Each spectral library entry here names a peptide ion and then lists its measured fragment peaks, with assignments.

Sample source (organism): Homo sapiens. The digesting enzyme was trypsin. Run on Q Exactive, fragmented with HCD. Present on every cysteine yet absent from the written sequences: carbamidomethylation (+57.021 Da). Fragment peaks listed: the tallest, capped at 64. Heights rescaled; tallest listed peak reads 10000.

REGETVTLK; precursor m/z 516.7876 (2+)
> 129.102 5387 y(1)-H2O
> 129.193 293
> 129.199 164
> 130.086 5228 y(1)-NH3
> 147.113 7996 y(1)
> 157.108 357
> 175.119 625
> 183.113 140
> 187.144 664 TL-CO internal
> 208.414 330
> 215.139 163 TL internal
> 242.186 705 y(2)-H2O
> 243.171 146 y(2)-NH3
> 260.197 3694 y(2)
> 271.175 136
> 284.160 146
> 303.873 140
> 322.671 188
> 327.663 506 b(6)-H2O++
> 361.244 1916 y(3)
> 364.189 389
> 369.181 201
> 378.187 1601 b(7)-H2O++
> 387.192 2168 b(7)++
> 401.286 166
> 420.732 643
> 472.214 1090 b(4)
> 494.772 790
> 499.305 435
> 507.782 1618 prec-H2O++
> 508.274 1683 prec-NH3++
> 529.235 172
> 555.250 809 b(5)-H2O
> 561.360 166 y(5)
> 573.262 3899 b(5)
> 628.303 498
> 644.334 3069 a(6)
> 654.319 195 b(6)-H2O
> 655.304 429 b(6)-NH3
> 672.329 5334 b(6)
> 701.353 332
> 712.319 177
> 728.355 339
> 729.347 2660
> 738.339 172
> 745.381 2822 a(7)
> 747.418 169 y(7)
> 755.366 5575 b(7)-H2O
> 772.392 153
> 773.293 164
> 773.376 10000 b(7)
> 814.441 955
> 840.453 405
> 841.443 365
> 842.432 1128
> 858.466 6009 a(8)
> 868.451 512 b(8)-H2O
> 869.437 458 b(8)-NH3
> 876.466 451 y(8)
> 886.384 149
> 886.460 5000 b(8)
> 903.485 703
> 904.475 815
> 973.518 179
Certainty: 99%

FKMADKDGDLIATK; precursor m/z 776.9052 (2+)
> 110.071 572
> 120.081 919 Imm-F
> 129.102 10000 y(1)-H2O
> 130.086 1043 y(1)-NH3
> 147.112 2293 y(1)
> 157.133 806
> 175.119 1280
> 199.180 460 LI-CO internal
> 227.102 901
> 227.175 467 LI internal
> 230.150 534 y(2)-H2O
> 231.149 463
> 248.160 3060 y(2)
> 276.170 3005 b(2)
> 288.136 705
> 288.203 535
> 319.197 3374 y(3)
> 355.197 659
> 359.175 904
> 407.210 1511 b(3)
> 432.282 621 y(4)
> 478.248 486 b(4)
> 545.364 1561 y(5)
> 561.268 479 b(10)++
> 572.320 981
> 593.274 1064 b(5)
> 603.812 506
> 639.323 2977 y(12)++
> 659.382 446
> 660.385 894 y(6)
> 661.388 3018
> 676.853 489
> 685.368 6662
> 703.370 1642 y(13)++
> 713.354 908
> 717.412 1103 y(7)
> 721.368 613 b(6)
> 741.909 546
> 758.408 970
> 759.388 1610
> 767.898 1109 prec-H2O++
> 832.438 1805 y(8)
> 836.397 525 b(7)
> 846.366 590
> 887.482 1703
> 959.452 641
> 960.536 1655 y(9)
> 998.513 469
> 1008.444 993 b(9)
> 1015.542 1441
> 1030.484 429
> 1051.030 503
> 1075.560 1911 y(10)
> 1110.542 534
> 1121.525 1015 b(10)
> 1131.537 435
> 1143.638 897
> 1146.599 3310 y(11)
> 1234.616 1589 b(11)
> 1259.627 546 y(12)-H2O
> 1277.637 4052 y(12)
> 1305.648 1858 b(12)
> 1332.633 746
> 1369.732 1165
Certainty: 99%